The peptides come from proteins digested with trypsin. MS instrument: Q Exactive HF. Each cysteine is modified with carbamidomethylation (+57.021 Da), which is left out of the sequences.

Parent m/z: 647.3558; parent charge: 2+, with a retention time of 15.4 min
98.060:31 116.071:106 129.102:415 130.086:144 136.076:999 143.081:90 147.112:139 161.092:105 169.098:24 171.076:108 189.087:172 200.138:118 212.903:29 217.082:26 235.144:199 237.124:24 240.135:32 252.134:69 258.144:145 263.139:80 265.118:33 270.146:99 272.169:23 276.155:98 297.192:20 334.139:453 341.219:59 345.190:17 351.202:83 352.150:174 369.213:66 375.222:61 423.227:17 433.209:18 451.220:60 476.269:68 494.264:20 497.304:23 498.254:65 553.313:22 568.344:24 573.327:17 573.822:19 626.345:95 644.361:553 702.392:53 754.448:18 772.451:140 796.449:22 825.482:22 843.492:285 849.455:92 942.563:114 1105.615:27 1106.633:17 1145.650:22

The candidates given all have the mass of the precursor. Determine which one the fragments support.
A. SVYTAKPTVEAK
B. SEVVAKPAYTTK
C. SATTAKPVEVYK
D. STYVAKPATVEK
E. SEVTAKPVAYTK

STYVAKPATVEK, labeled D.

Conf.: 0.99
Peak annotations:
- y1, 147.112
- y2, 276.155
- y3, 375.222
- y4, 476.269
- y6, 644.361
- y7, 772.451
- y8, 843.492
- y9, 942.563
- y10, 1105.615
- y10 2+, 553.313
- b2, 189.087
- b3, 352.150
- b4, 451.220
- y1-H2O, 129.102
- y1-NH3, 130.086
- y2-H2O, 258.144
- y6-H2O, 626.345
- y7-H2O, 754.448
- y8-H2O, 825.482
- b2-H2O, 171.076
- b3-H2O, 334.139
- b4-H2O, 433.209
- a2, 161.092
- internal-PA, 169.098
- internal-AK, 200.138
- internal-YV-CO, 235.144
- internal-TY-CO, 237.124
- internal-PAT-H2O, 252.134
- internal-YV, 263.139
- internal-TY, 265.118
- internal-PAT, 270.146
- internal-AKP, 297.192
- internal-PATV, 369.213
- internal-PATVE, 498.254
- immonium Y, 136.076